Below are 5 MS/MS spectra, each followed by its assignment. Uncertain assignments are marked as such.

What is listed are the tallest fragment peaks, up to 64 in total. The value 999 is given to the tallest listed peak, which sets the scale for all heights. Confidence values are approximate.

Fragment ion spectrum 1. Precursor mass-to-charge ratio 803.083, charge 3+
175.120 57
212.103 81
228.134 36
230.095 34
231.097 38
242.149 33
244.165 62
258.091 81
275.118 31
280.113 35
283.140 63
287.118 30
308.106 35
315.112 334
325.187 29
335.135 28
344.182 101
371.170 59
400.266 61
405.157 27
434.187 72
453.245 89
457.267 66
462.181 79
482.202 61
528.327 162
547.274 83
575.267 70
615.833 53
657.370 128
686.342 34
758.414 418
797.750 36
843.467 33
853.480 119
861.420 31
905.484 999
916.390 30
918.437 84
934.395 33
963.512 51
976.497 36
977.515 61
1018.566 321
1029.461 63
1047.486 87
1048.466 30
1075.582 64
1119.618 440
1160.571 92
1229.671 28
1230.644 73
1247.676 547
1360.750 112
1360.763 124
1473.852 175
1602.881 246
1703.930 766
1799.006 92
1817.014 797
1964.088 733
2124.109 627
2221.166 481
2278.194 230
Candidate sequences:
* Q(+0.98)GPC(+57.02)FLTELIQTIFTEQRPK, probability 0.95
Theoretical neutral mass: 2406.2253 Da | Explained intensity: 87% | Protein: Vitellogenin (NEMVEDRAFT_v1g205229, A7S177) | Protein positions: 420-439 | Measured neutral mass: 2406.227 Da | Order not shown by the fragments: P19-K20
Peak annotations: 244.165 [y2], 400.266 [y3], 528.327 [y4], 657.370 [y5], 758.414 [y6], 905.484 [y7], 453.245 [y7++], 1018.566 [y8], 1119.618 [y9], 1247.676 [y10], 1360.763 [y11], 1473.852 [y12], 1602.881 [y13], 1703.930 [y14], 1817.014 [y15], 1964.088 [y16], 2124.109 [y17], 2221.166 [y18], 2278.194 [y19], 934.395 [b8], 1047.486 [b9], 1160.571 [b10], 1229.671 [y10-H2O], 1230.644 [y10-NH3], 615.833 [y10-NH3++], 843.467 [y14-H2O++], 1799.006 [y15-H2O], 916.390 [b8-H2O], 1029.461 [b9-H2O], 230.095 [int PC(+57.02)-CO], 231.097 [int TE], 242.149 [int IQ], 258.091 [int PC(+57.02)], 280.113 [int C(+57.02)F-CO], 308.106 [int C(+57.02)F], 315.112 [int GPC(+57.02)], 344.182 [int LTE], 405.157 [int PC(+57.02)F], 457.267 [int LTEL], 462.181 [int GPC(+57.02)F]

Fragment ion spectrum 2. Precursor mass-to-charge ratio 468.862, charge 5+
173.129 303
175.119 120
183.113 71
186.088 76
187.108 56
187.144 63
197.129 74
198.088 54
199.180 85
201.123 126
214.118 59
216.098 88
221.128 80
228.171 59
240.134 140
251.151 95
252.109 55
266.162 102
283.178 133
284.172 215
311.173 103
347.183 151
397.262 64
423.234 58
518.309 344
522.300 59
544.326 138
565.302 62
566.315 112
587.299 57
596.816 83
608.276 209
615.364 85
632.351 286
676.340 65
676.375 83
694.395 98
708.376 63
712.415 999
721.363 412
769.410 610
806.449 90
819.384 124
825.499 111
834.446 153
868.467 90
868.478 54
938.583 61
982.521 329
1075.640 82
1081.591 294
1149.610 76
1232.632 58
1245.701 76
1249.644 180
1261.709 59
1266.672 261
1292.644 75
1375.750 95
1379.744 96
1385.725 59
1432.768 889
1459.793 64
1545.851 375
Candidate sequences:
* VKPSISTFTLGQVNVHNPFVR, probability 0.99
Theoretical neutral mass: 2339.2750 Da | Explained intensity: 27% | Protein: Vitellogenin (NEMVEDRAFT_v1g205229, A7S177) | Protein positions: 958-978 | Measured neutral mass: 2339.274 Da | Order not shown by the fragments: V1-K2, P3-T9, G11-Q12, P18-V20
Peak annotations: 175.119 [y1], 518.309 [y4], 632.351 [y5], 769.410 [y6], 868.478 [y7], 982.521 [y8], 1081.591 [y9], 1266.672 [y11], 1379.744 [y12], 228.171 [b2], 596.816 [y10-NH3++], 1249.644 [y11-NH3]

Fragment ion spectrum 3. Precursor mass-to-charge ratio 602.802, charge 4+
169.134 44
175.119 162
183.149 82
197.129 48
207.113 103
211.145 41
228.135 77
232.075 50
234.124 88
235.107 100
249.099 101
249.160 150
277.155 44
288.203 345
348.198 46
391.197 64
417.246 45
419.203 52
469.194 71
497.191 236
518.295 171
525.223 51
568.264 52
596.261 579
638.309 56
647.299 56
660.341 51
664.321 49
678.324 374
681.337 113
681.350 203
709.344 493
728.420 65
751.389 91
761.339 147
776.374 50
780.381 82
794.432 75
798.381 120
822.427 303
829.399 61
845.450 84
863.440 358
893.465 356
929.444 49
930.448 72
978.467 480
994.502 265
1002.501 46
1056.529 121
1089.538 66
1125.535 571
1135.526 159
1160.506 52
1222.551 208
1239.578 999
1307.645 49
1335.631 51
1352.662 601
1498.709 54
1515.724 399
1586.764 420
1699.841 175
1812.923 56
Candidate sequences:
* AC(+57.02)QHVILAYLNFDK(+57.02)C(+57.02)TELR, probability 0.90
Theoretical neutral mass: 2407.1777 Da | Explained intensity: 80% | Protein: Vitellogenin (NEMVEDRAFT_v1g205229, A7S177) | Protein positions: 577-595 | Measured neutral mass: 2407.179 Da | Order not shown by the fragments: A1-C2, Q3-H4
Peak annotations: 175.119 [y1], 288.203 [y2], 417.246 [y3], 518.295 [y4], 678.324 [y5], 863.440 [y6], 978.467 [y7], 1125.535 [y8], 1239.578 [y9], 1352.662 [y10], 1515.724 [y11], 1586.764 [y12], 1699.841 [y13], 1812.923 [y14], 232.075 [b2], 497.191 [b4], 249.099 [b4++], 596.261 [b5], 709.344 [b6], 822.427 [b7], 893.465 [b8], 1056.529 [b9], 1222.551 [y9-NH3], 1335.631 [y10-NH3], 1498.709 [y11-NH3], 469.194 [a4], 568.264 [a5], 681.350 [a6], 794.432 [a7], 207.113 [int AY-CO], 228.135 [int LN], 235.107 [int AY], 249.160 [int YL-CO], 277.155 [int YL], 391.197 [int YLN], 525.223 [int C(+57.02)QHV]

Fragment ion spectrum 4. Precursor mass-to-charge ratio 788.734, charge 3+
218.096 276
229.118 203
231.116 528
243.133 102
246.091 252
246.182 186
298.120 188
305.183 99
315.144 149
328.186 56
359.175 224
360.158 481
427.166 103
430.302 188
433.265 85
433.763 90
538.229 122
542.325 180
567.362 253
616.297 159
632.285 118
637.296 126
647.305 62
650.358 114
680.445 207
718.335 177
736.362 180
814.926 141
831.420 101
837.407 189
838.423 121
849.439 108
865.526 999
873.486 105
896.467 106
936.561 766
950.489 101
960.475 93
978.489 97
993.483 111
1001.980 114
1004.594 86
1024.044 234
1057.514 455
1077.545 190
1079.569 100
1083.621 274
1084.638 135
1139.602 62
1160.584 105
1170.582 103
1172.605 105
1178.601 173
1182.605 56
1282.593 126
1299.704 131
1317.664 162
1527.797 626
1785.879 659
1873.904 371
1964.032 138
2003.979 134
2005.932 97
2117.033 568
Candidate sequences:
* AEEAHVVTPMSEFAGQIHAIVK, probability 0.90
Theoretical neutral mass: 2363.1944 Da | Explained intensity: 40% | Protein: Vitellogenin (NEMVEDRAFT_v1g205229, A7S177) | Protein positions: 313-334 | Measured neutral mass: 2363.180 Da | Order not shown by the fragments: A1-A4, P9-M10, S11-E12, G15-Q16, V21-K22
Peak annotations: 246.182 [y2], 430.302 [y4], 567.362 [y5], 680.445 [y6], 865.526 [y8], 433.265 [y8++], 936.561 [y9], 1083.621 [y10], 542.325 [y10++], 1299.704 [y12], 650.358 [y12++], 1527.797 [y14], 814.926 [y15++], 1964.032 [y18], 538.229 [b5], 637.296 [b6], 736.362 [b7], 837.407 [b8], 2005.932 [b19], 632.285 [b12-H2O++], 1182.605 [parent++], 433.763 [y8++ isotope]

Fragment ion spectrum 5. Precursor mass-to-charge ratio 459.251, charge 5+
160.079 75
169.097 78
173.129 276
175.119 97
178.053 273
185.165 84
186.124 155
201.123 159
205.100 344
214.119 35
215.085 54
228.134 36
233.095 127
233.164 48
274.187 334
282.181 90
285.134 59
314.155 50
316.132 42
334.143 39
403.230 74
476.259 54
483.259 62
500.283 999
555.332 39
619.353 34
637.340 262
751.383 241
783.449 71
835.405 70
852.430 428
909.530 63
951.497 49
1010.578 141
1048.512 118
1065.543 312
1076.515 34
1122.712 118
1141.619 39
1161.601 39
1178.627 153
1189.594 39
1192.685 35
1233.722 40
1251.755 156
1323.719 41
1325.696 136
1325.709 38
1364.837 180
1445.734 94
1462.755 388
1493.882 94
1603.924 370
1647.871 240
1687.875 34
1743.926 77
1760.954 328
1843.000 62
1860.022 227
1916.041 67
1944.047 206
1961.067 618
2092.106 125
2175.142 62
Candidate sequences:
* VTMTVLK(+57.02)HFINVTNHPEVR, probability 0.50
* VTMTVLKH(+57.02)FINVTNHPEVR, probability 0.40
Too few site-determining ions to place the modification firmly.
Protein: Vitellogenin (NEMVEDRAFT_v1g205229, A7S177) | Protein positions: 613-631 | Measured neutral mass: 2291.219 Da
Peak annotations (first sequence): 175.119 [y1], 274.187 [y2], 403.230 [y3], 500.283 [y4], 637.340 [y5], 751.383 [y6], 852.430 [y7], 951.497 [y8], 476.259 [y8++], 1065.543 [y9], 1178.627 [y10], 1325.696 [y11], 1462.755 [y12], 1647.871 [y13], 1760.954 [y14], 1860.022 [y15], 1961.067 [y16], 2092.106 [y17], 201.123 [b2], 483.259 [y4-NH3], 835.405 [y7-NH3], 1048.512 [y9-NH3], 1161.601 [y10-NH3], 1445.734 [y12-NH3], 1743.926 [y14-NH3], 1843.000 [y15-NH3], 1944.047 [y16-NH3], 2175.142 [y18-H2O], 314.155 [b3-H2O], 1323.719 [b11-H2O], 173.129 [a2], 186.124 [int NV-CO], 205.100 [int TM-CO], 214.119 [int NV], 215.085 [int TM-H2O], 228.134 [int IN], 233.095 [int TM], 285.134 [int HF], 316.132 [int TMT-H2O], 334.143 [int TMT]

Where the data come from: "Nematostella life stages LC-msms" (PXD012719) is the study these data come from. The sample analysed here came from Nematostella vectensis. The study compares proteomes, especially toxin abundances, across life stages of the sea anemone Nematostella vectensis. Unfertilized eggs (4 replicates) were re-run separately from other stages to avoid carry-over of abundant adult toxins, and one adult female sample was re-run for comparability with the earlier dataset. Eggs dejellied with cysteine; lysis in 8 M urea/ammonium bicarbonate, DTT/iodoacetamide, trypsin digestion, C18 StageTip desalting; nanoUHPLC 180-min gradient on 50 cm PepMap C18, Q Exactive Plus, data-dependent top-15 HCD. The proteins had been digested by trypsin. Charge deconvolution was applied to those fragments whose charge was readable.